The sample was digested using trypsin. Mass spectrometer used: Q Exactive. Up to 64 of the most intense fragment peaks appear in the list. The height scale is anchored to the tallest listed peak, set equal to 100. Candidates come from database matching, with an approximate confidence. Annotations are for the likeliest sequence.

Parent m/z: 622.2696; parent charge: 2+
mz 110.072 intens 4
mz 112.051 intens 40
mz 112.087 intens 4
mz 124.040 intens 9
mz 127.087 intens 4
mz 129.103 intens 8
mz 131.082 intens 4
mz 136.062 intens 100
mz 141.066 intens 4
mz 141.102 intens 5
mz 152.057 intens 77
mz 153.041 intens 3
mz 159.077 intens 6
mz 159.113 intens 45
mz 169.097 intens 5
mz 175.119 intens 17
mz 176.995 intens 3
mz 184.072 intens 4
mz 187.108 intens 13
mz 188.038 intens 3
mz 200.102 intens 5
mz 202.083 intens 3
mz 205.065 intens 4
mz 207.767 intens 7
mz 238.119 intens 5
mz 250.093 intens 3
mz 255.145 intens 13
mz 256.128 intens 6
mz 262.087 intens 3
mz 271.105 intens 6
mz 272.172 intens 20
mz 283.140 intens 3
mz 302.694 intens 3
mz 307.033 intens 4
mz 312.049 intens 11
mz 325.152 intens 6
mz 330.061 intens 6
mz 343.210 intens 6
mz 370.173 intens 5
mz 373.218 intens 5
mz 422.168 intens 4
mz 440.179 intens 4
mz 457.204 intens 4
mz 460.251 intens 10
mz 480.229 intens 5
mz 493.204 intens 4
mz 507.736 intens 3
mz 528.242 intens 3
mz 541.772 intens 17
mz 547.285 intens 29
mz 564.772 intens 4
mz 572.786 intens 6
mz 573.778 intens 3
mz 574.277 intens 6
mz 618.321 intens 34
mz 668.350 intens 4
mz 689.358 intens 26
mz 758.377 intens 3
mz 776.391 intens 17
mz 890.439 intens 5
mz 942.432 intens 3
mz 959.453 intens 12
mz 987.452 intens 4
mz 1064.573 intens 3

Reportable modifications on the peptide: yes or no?
Reportable modification: yes; phosphorylation on S3.

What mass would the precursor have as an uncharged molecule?
From (m/z − 1.00728) × 2 we get 1242.525 Da.

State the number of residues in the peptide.
Number of residues: 12.

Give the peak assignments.
y1 (175.119), y2 (272.172), y3 (373.218), y4 (460.251), y5 (547.285), y6 (618.321), y7 (689.358), y8 (776.391), y9 (890.439), b2 (187.108), y2-NH3 (255.145), y8-H2O (758.377), y10-H3PO4 (959.453), y10-H3PO4++ (480.229), b2-H2O (169.097), b3-H3PO4 (256.128), b4-H3PO4 (370.173), b5-H3PO4 (457.204), b6-H3PO4 (528.242), a2 (159.113), Imm-R-NH3 (112.087)

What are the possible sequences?
SVS[Phospho]NSAASSTPR (99%)

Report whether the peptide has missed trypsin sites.
Missed cleavages: none.

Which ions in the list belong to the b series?
b2.